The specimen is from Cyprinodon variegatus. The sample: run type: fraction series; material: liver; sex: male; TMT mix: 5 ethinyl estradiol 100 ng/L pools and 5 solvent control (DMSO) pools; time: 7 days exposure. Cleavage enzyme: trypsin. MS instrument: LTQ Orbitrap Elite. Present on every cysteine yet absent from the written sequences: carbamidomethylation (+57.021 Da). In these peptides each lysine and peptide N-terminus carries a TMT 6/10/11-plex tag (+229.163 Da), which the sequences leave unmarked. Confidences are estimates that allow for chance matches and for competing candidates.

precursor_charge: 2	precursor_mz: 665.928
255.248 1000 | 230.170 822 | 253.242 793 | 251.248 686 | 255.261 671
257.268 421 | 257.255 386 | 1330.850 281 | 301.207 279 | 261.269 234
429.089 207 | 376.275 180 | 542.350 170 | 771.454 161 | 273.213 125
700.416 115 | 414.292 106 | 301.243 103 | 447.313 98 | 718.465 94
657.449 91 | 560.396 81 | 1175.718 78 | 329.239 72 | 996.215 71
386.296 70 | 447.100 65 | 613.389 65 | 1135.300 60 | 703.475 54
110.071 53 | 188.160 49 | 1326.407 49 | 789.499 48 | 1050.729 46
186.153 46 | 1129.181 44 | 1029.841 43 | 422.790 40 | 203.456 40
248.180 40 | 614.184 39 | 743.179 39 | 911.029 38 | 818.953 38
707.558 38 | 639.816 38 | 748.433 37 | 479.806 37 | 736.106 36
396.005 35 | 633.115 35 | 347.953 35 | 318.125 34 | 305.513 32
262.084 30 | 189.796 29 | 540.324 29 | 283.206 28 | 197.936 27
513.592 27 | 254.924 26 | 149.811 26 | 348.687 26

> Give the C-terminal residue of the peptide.
It is alanine (A).

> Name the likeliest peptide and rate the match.
ALQASALKA
Confidence in the match: secure

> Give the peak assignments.
y2 447.313
y3 560.396
y5 718.465
y6 789.499
b1 301.207
b2 414.292
b3 542.350
b4 613.389
b5 700.416
b6 771.454
a1 273.213
a2 386.296
precursor 1330.850
cleaved tag 230.170

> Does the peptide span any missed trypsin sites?
Yes, 1; the enzyme did not cut after K8.

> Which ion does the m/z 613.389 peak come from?
The signal at m/z 613.389 corresponds to b4, namely the first 4 residues (ALQA), charge 1+.